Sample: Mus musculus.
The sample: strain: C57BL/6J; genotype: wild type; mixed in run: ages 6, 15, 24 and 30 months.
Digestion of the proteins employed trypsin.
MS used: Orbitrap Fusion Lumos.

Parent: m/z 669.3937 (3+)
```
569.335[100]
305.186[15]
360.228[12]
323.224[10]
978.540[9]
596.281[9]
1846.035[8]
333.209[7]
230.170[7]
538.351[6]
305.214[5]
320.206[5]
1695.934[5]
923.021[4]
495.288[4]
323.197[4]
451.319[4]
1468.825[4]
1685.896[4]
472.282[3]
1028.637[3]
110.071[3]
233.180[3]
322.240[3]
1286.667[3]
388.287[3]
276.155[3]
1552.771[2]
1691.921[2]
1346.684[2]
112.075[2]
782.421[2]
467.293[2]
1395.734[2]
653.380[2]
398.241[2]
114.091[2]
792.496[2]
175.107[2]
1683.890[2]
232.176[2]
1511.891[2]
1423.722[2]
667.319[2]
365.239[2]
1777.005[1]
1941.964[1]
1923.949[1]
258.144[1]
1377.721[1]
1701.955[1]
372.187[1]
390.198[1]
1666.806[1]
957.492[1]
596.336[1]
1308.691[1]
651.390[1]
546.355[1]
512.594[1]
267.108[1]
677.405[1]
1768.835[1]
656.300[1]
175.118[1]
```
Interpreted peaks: 451.319 is y1+ +K[TMTpro] | 538.351 is y2+ +S | 653.380 is y3+ +D | 782.421 is y4+ +E | 978.540 is y6+ +PV | 1511.891 is y8+ +TK[TMTpro] | 495.288 is b1+ +[TMTpro]-W[Trp->Kynurenin] | 596.336 is b2+ +T | 1028.637 is b3+ +K[TMTpro] | 677.405 is b6++ +PVE | 1468.825 is b7+ +D | 467.293 is a1+ | 305.214 is intact tag
Rank 1: [TMTpro]-W[Trp->Kynurenin]TK[TMTpro]PVEDSK[TMTpro] (40%)
Observed mass: 2005.159 Da